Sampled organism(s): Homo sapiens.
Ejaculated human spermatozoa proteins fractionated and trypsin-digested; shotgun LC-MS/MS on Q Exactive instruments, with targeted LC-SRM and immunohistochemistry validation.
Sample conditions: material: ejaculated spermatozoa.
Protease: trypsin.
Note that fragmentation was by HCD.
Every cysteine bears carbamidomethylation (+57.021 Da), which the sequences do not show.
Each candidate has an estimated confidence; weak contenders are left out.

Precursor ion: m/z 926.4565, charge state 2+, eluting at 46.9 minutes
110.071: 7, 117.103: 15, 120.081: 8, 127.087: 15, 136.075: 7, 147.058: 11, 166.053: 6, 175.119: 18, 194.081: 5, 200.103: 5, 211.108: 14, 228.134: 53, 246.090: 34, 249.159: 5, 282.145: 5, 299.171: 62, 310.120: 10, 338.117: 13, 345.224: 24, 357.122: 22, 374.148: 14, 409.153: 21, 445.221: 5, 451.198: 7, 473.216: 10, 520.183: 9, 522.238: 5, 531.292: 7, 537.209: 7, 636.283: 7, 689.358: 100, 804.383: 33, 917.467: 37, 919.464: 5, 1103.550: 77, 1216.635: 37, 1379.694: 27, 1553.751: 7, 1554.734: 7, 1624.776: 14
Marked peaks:
mz,ion
175.119,y1
345.224,y3
531.292,y5
689.358,y7
804.383,y8
917.467,y9
1103.550,y10
1216.635,y11
1379.694,y12
473.216,b4
636.283,b5
445.221,a4
200.103,int. QA
136.075,imm(Y)
Assignment: (carb)-VQAMYIWIDGTGEGLR (0.99)
Monoisotopic mass: 1850.8985 Da; Error: -0.0 ppm; Bond coverage: 9 of 15; Source protein: Glutamine synthetase (GLUL, P15104); Location: 26-41; Species: Homo sapiens; Order taken from the database: V1-M4, G10-T11, G12-E13, G14-L15